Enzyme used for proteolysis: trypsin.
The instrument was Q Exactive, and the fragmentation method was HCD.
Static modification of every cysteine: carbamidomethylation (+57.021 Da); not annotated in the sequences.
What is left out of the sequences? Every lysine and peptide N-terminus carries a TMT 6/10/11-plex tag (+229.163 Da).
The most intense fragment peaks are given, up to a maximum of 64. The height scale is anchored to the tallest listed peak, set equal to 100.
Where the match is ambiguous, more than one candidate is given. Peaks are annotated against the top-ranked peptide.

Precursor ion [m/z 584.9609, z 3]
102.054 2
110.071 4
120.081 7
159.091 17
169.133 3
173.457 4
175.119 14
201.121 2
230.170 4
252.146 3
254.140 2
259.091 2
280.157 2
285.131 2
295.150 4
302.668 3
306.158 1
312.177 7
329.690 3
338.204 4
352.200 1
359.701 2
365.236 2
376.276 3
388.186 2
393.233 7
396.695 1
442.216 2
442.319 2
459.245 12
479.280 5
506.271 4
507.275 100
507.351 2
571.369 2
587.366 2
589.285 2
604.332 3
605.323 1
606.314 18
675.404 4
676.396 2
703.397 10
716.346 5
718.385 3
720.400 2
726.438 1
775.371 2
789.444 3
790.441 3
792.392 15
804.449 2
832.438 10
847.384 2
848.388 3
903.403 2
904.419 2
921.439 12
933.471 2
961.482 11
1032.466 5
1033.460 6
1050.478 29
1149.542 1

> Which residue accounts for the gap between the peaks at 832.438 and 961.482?
The gap is 129.044, which matches glutamate (E), residue mass 129.043.

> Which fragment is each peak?
175.119 = y1 | 312.177 = y2 | 459.245 = y3 | 606.314 = y4 | 792.392 = y5 | 921.439 = y6 | 1050.478 = y7 | 1149.542 = y8 | 393.233 = b1 | 507.275 = b2 | 604.332 = b3 | 703.397 = b4 | 832.438 = b5 | 961.482 = b6 | 295.150 = y2-NH3 | 442.216 = y3-NH3 | 589.285 = y4-NH3 | 775.371 = y5-NH3 | 388.186 = y5-NH3++ | 1032.466 = y7-H2O | 1033.460 = y7-NH3 | 365.236 = a1 | 479.280 = a2 | 675.404 = a4 | 804.449 = a5 | 259.091 = int EE | 102.054 = E immonium | 110.071 = H immonium | 120.081 = F immonium | 159.091 = W immonium | 230.170 = intact tag

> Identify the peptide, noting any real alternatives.
YNPVEEWFFHR, probability 0.99